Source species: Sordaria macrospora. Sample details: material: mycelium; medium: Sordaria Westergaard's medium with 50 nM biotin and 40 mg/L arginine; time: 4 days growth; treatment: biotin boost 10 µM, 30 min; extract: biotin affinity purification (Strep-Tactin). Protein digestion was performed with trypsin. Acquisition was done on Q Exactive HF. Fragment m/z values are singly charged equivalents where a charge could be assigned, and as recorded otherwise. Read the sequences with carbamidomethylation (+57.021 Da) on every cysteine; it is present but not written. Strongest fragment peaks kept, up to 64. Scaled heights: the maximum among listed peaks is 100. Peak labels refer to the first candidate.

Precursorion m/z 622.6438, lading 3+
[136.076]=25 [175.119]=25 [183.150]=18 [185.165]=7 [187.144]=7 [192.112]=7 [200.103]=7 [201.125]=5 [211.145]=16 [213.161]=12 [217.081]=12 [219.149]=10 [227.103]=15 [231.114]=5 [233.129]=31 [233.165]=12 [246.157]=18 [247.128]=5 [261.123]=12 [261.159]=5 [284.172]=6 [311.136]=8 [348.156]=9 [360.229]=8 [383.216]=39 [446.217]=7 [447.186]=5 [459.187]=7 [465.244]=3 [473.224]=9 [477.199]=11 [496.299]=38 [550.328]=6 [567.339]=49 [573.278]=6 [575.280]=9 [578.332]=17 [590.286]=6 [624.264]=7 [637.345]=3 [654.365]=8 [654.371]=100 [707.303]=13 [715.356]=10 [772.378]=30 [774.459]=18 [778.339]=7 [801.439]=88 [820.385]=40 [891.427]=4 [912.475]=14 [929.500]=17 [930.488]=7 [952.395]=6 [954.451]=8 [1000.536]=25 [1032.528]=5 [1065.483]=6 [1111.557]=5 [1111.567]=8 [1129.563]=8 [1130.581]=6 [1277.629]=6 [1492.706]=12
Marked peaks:
- 175.119: y(1)+
- 246.157: y(2)+
- 383.216: y(3)+
- 192.112: y(3)++
- 496.299: y(4)+
- 567.339: y(5)+
- 284.172: y(5)++
- 654.365: y(6)+
- 801.439: y(7)+
- 929.500: y(8)+
- 465.244: y(8)++
- 1000.536: y(9)+
- 1129.563: y(10)+
- 1492.706: y(13)+
- 211.145: b(2)+
- 590.286: b(5)+
- 1065.483: b(9)+
- 637.345: y(6)-NH3+
- 912.475: y(8)-NH3+
- 1111.567: y(10)-H2O+
- 183.150: a(2)+
- 200.103: int(AQ)
- 217.081: int(SE)
- 233.129: int(PY-CO)
- 261.123: int(PY)
- 348.156: int(PYS)
- 477.199: int(PYSE)
- 624.264: int(PYSEF)
- 136.076: imm. Y
Peptide: LPYSEFT(fo)AQFSALHAR (prob. 85%)
Modified residues: formylation on T7 | Formula: C86H124N22O25 | Calculated monoisotopic mass: 1864.9108 Da | Mass error: -0.7 ppm | Share of listed intensity explained: 55% | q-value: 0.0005 | Order taken from the database: L1-P2, S4-E5